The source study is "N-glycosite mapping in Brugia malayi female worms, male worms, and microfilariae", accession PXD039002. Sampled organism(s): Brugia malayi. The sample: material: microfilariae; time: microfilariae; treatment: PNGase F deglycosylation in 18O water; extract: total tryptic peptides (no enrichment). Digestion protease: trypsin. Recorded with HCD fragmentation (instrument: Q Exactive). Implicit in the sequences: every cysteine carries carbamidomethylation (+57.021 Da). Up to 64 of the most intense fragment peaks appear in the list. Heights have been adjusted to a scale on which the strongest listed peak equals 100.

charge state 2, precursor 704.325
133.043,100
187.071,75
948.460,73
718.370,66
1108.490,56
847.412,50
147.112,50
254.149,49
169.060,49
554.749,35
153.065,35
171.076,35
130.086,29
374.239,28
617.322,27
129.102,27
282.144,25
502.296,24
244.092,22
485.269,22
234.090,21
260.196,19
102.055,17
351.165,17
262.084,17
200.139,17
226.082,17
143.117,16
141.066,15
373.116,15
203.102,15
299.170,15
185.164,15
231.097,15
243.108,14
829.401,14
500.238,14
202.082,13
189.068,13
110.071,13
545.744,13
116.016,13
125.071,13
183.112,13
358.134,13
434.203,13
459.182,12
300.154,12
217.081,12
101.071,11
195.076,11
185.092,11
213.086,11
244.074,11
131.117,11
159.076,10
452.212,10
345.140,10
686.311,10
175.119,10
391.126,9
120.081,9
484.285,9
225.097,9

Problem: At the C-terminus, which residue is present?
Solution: K (lysine).

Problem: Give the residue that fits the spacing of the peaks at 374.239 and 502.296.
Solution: A residue mass of 128.059, that of glutamine (Q), matches the observed gap of 128.057.

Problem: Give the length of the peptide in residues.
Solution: Peptide length = 12 residues.

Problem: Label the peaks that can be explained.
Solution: {"imm. C(cam)": 133.04, "b2": 187.07, "y8": 948.46, "y6": 718.37, "y9": 1108.49, "y7": 847.41, "y1": 147.11, "b2-H2O": 169.06, "y9 2+": 554.75, "y1-NH3": 130.09, "y3": 374.24, "y5": 617.32, "y1-H2O": 129.10, "b3-H2O": 282.14, "y4": 502.30, "int(DQ)": 244.09, "y4-NH3": 485.27, "int(CT-CO)": 234.09, "y2": 260.20, "a1": 102.06, "int(CT)": 262.08, "int(CTE-H2O)": 373.12, "int(TE-CO)": 203.10, "int(TE)": 231.10, "int(QN)": 243.11, "y7-H2O": 829.40, "y9-H2O 2+": 545.74, "int(DQN)": 358.13, "int(TDQN)": 459.18, "b3": 300.15, "int(TD)": 217.08, "imm. Q": 101.07, "int(TE-H2O)": 213.09, "int(CT-H2O)": 244.07, "a2": 159.08, "int(TDQ)": 345.14, "int(CTE)": 391.13, "y4-H2O": 484.29}

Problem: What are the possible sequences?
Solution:
- EGICTETDQNIK: 99%